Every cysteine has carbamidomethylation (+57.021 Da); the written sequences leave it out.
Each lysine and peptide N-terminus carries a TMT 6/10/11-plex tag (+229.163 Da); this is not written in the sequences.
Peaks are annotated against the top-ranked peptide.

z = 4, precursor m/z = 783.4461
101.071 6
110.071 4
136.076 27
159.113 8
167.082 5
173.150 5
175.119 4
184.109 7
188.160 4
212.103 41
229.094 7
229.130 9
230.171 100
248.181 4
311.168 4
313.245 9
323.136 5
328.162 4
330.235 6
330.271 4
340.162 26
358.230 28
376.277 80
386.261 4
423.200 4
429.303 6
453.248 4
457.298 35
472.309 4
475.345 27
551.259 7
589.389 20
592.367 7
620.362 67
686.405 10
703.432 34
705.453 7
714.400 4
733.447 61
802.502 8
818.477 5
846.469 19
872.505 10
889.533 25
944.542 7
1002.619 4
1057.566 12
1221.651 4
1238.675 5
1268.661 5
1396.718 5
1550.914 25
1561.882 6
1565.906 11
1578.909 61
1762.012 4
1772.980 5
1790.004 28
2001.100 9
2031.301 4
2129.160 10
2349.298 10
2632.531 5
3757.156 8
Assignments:
m/z 101.071: imm. Q
m/z 136.076: imm. Y
m/z 184.109: int PN-CO
m/z 212.103: int PN
m/z 229.094: int NN
m/z 230.171: intact tag
m/z 328.162: int VNN
m/z 330.235: a1
m/z 340.162: int PNQ
m/z 358.230: b1
m/z 376.277: y1
m/z 423.200: int PNPN
m/z 429.303: a2
m/z 453.248: int PNQI
m/z 457.298: b2
m/z 472.309: int NK
m/z 475.345: y2
m/z 551.259: int PNPNQ
m/z 589.389: y3
m/z 592.367: a3
m/z 620.362: b3
m/z 686.405: y4-NH3
m/z 703.432: y4
m/z 705.453: a4
m/z 733.447: b4
m/z 802.502: y5
m/z 846.469: int PNYNK
m/z 872.505: y6-NH3
m/z 889.533: y6
m/z 944.542: b6
m/z 1002.619: y7
m/z 1221.651: b8
m/z 1550.914: a9
m/z 1561.882: b9-NH3
m/z 1578.909: b9
m/z 1762.012: a11
m/z 1772.980: b11-NH3
m/z 1790.004: b11
m/z 2001.100: b13
m/z 2129.160: b14
First choice: QVYIPNYNKPNPNQISVNNVK (confident, 99%)
Formula: C133[13C]12H231N34[15N]3O39 | Calculated monoisotopic mass: 3129.7544 Da | Precursor mass error: +0.3 ppm | Share of listed intensity explained: 86% | Cleavages seen: 16 of 20 | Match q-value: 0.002 | Taxon: Homo sapiens | Neutral mass: 3129.755 Da | Residues the ladder does not order: P5-N6, Y7-N8, P10-N11, P12-N13

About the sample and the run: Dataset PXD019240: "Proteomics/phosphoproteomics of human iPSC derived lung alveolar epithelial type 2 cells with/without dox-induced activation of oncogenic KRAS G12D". The sample derives from Homo sapiens. Sample conditions: strain: iPSC line with NKX2-1 GFP and SFTPC tdTomato reporters; material: iPSC-derived alveolar epithelial type 2 cells; genotype: doxycycline-inducible KRAS G12D in AAVS1; extract: whole proteome; tmt mix: doxycycline vs vehicle. The proteins had been digested by trypsin. The mass spectrometer was Q Exactive HF-X. Note that fragments of known charge are reported as if singly charged.